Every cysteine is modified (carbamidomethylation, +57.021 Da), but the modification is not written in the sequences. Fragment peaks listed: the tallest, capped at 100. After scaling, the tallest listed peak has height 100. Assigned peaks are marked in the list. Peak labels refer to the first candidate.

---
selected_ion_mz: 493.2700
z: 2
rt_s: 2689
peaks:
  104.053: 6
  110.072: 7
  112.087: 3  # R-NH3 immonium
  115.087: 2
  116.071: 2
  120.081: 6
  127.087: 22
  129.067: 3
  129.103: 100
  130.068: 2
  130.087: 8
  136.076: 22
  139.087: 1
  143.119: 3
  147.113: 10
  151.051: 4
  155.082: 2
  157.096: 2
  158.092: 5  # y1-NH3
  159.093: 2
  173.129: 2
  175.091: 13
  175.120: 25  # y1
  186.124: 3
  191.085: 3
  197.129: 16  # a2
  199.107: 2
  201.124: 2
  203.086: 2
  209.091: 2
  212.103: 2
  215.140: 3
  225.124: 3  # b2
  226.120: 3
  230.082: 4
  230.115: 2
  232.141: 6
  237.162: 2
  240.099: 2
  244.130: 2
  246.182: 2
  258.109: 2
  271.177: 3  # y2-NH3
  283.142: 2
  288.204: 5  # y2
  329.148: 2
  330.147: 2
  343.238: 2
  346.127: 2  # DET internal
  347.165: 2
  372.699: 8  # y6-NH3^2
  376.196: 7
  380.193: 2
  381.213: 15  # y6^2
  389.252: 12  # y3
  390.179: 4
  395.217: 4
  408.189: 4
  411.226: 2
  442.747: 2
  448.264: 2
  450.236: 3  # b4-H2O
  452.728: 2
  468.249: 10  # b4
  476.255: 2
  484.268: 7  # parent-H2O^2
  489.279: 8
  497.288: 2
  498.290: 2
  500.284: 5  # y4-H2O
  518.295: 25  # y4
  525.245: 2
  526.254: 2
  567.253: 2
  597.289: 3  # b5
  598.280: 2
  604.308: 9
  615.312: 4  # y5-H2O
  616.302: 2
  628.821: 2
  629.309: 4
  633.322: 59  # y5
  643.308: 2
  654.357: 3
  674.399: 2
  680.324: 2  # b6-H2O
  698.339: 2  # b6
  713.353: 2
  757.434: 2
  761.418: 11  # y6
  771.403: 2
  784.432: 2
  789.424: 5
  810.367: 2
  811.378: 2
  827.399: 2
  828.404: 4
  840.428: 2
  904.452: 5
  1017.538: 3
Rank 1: [-17.0265]-QLKDETIR (0.99)
Intensity explained: 38% | Cleavages seen: 6 of 7 | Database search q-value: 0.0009 | Species: Bombyx mori
Probably mixed in: AMQELDGKDLGGSR/3 at m/z 492.91, with b2 203.086, y4 376.196, y5 489.279, y6 604.308, y8 789.424, y9 904.452, y10 1017.538

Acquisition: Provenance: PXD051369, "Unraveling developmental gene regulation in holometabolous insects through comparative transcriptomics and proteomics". Sample source (organism): Bombyx mori. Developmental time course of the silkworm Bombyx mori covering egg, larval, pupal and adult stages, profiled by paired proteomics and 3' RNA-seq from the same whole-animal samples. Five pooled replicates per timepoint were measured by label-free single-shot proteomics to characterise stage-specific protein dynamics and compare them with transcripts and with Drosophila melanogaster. Recorded for this sample: material: whole animal; time: pupa, day 3 post-pupation; stage: pupa. Protease: trypsin. The mass spectrometer used was Orbitrap Exploris 480, with HCD as the fragmentation method.